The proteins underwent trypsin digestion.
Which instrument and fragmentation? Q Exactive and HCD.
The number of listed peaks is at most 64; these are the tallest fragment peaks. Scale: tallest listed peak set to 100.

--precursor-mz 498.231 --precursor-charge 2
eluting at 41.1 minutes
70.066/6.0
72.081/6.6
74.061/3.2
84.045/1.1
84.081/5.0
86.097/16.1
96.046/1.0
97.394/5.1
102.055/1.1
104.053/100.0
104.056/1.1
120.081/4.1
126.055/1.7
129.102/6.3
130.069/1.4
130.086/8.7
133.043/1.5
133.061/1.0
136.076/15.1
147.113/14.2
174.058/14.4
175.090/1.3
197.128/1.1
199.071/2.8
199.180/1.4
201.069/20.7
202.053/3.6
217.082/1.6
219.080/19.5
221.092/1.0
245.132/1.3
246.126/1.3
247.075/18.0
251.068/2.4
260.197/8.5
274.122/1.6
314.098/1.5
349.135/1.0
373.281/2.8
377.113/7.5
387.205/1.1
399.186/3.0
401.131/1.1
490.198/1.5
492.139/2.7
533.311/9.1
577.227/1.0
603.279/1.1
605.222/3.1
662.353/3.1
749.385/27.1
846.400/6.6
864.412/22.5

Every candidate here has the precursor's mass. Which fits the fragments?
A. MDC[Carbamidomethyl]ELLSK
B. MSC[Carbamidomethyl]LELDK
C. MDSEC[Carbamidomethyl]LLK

The answer is C, MDSEC[Carbamidomethyl]LLK.

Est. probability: 0.99
Assignments:
- immonium E-18, 84.045
- immonium K-17, 84.081
- immonium L/I, 86.097
- immonium E, 102.055
- immonium M, 104.053
- y1-18, 129.102
- y1-17, 130.086
- immonium C(cam), 133.043
- y1, 147.113
- int SE-18, 199.071
- int SE, 217.082
- a2, 219.080
- int C[Carbamidomethyl]L-28, 246.126
- b2, 247.075
- y2, 260.197
- int C[Carbamidomethyl]L, 274.122
- y3, 373.281
- int SEC[Carbamidomethyl], 377.113
- int C[Carbamidomethyl]LL, 387.205
- int SEC[Carbamidomethyl]L, 490.198
- int DSEC[Carbamidomethyl], 492.139
- y4, 533.311
- y5, 662.353
- y6, 749.385
- y7-18, 846.400
- y7, 864.412